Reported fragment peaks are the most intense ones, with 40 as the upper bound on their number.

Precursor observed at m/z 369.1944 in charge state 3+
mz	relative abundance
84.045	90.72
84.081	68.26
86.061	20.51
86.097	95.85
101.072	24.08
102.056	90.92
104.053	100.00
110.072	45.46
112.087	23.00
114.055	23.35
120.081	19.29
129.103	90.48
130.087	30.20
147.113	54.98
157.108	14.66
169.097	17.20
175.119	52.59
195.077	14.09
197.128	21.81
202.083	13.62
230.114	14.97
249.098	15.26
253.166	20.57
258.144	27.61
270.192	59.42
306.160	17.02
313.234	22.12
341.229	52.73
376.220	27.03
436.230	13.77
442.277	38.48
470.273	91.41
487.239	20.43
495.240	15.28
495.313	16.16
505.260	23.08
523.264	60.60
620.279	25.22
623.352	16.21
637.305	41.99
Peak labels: 104.053: imm M, 86.097: imm L/I, 470.273: b(4), 102.056: imm E, 84.045: imm E-H2O, 129.103: y(1)-H2O, 84.081: imm K-NH3, 270.192: b(2), 147.113: y(1), 341.229: b(3), 442.277: a(4), 130.087: y(1)-NH3, 258.144: y(2)-NH3, 376.220: y(3), 101.072: imm Q, 505.260: y(4), 112.087: imm R-NH3, 313.234: a(3), 253.166: b(2)-NH3
Sequences that fit:
1) RIAEMETQK (very high)
Formula: C45H80N14O16S
Intensity explained: 67%
Backbone bonds with an ion: 6 of 8
From protein: Structural maintenance of chromosomes protein 4 (SMC4, Q9NTJ3)
Location: 333-341
Measured neutral mass: 1104.561 Da

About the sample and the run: Derived from Homo sapiens. Sample details: material: cell line; strain: HEYA8. The peptides result from digestion with trypsin. Fragmentation was carried out by HCD.